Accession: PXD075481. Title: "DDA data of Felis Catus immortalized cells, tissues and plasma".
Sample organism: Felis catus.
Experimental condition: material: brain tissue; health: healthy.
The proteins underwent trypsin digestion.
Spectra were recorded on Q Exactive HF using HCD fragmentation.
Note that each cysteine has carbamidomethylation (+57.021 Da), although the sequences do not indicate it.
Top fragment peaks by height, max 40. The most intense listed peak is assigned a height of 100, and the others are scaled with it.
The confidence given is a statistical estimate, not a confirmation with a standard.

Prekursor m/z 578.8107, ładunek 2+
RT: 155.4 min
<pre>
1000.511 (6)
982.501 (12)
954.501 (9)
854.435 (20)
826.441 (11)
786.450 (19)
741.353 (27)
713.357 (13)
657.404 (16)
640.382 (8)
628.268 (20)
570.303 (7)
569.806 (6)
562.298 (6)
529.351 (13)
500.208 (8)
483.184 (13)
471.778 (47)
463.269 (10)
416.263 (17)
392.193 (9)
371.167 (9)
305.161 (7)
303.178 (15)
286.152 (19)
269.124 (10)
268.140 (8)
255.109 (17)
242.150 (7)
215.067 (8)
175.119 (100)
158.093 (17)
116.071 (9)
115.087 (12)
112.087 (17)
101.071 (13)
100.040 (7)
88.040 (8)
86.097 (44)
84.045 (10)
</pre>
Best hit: RNATSPQVQR (prob. 20%) / SQ[Deamidated]HTKASLQR (prob. 5%)
The fragments do not clearly separate these candidates.
Identified fragments under the best match: 175.12 is y1, 854.44 is b8, 286.15 is y2-NH3, 158.09 is y1-NH3, 112.09 is imm. R-NH3, 303.18 is y2, 101.07 is imm. Q, 982.50 is b9, 84.05 is imm. Q-NH3, 954.50 is a9, 570.30 is parent-NH3²⁺, 305.16 is b6-H2O²⁺, 1000.51 is y9, 569.81 is parent-H2O²⁺